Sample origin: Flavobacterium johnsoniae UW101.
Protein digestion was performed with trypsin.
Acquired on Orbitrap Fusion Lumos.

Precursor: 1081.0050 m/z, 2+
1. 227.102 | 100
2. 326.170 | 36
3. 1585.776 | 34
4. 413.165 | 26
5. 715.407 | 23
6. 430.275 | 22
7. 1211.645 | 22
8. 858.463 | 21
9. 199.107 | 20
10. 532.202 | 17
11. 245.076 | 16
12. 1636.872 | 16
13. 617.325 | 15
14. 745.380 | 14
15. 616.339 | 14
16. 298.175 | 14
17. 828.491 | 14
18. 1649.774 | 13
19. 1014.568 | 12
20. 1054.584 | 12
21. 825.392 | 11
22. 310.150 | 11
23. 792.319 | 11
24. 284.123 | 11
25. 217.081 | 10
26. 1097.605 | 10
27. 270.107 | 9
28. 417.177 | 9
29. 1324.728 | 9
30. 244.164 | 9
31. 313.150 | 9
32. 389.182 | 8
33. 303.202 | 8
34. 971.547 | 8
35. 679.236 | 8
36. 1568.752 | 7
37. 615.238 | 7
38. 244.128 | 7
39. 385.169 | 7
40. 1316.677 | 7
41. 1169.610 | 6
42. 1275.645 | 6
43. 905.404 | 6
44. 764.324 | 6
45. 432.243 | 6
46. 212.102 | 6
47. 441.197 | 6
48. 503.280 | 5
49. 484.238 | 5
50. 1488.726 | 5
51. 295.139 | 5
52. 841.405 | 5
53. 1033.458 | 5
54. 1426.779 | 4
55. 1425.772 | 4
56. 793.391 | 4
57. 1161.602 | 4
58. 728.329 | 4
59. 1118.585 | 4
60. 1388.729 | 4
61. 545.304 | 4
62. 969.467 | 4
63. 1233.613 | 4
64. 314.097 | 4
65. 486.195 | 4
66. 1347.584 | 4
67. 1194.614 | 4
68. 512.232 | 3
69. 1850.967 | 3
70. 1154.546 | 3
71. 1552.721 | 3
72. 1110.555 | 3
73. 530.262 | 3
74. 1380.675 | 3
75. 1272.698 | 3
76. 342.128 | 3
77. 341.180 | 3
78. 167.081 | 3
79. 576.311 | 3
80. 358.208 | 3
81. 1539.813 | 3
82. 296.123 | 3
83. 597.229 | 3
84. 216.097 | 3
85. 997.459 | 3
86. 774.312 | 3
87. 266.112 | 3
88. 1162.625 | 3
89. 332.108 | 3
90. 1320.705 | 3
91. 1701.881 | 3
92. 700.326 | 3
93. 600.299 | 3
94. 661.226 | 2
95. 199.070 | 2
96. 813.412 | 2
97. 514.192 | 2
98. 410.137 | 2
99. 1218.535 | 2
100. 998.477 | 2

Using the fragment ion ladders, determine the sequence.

Precursor m/z 1081.0050 at 2+ works out to 2159.995 Da neutral mass.

Series: y; read from: C-terminus; start: water plus a proton (19.018):
y 303.202: +284.184 = a gap, perhaps K + R
y 432.243: +129.041 = E
y 503.280: +71.037 = A
y 617.325: +114.045 = N
y 745.380: +128.055 = Q
y 858.463: +113.083 = L/I
y 971.547: +113.084 = L/I
y 1118.585: +147.038 = M(+15.99)
y 1233.613: +115.028 = D
y 1380.675: +147.062 = F
y 1552.721: +172.046 = a gap, perhaps D + G
y 1649.774: +97.053 = P
Last y ion to MH+: 511.23 = an unread stretch

The b series goes from the N-terminus, and its starting value is a proton (1.007):
b 284.123: +283.116 = a gap, perhaps P + W
b 413.165: +129.042 = E
b 512.232: +99.067 = V

Partial sequence: [gap 283.116]EVP[gap 172.046]FDM[+15.9949]LLQNAE[gap 284.184]. Leu and Ile weigh the same, so both are written L.

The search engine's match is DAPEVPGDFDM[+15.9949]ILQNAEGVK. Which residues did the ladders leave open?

Gap 283.116 -> DAP (283.117)
Gap 172.046 -> GD (172.048)
Gap 284.184 -> GVK (284.185)
Calculated mass 2160.005 Da; observed 2159.995 Da.

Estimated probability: 0.99
Marked peaks: 266.112 -> b3-H2O, 284.123 -> b3, 303.202 -> y3, 385.169 -> a4, 413.165 -> b4, 432.243 -> y4, 484.238 -> a5, 503.280 -> y5, 512.232 -> b5, 600.299 -> y6-NH3, 617.325 -> y6, 745.380 -> y7, 793.391 -> y15-CH4SO^2, 825.392 -> y15^2, 858.463 -> y8, 971.547 -> y9, 1054.584 -> y10-CH4SO, 1118.585 -> y10, 1169.610 -> y11-CH4SO, 1233.613 -> y11, 1316.677 -> y12-CH4SO, 1380.675 -> y12, 1488.726 -> y14-CH4SO, 1552.721 -> y14, 1585.776 -> y15-CH4SO, 1649.774 -> y15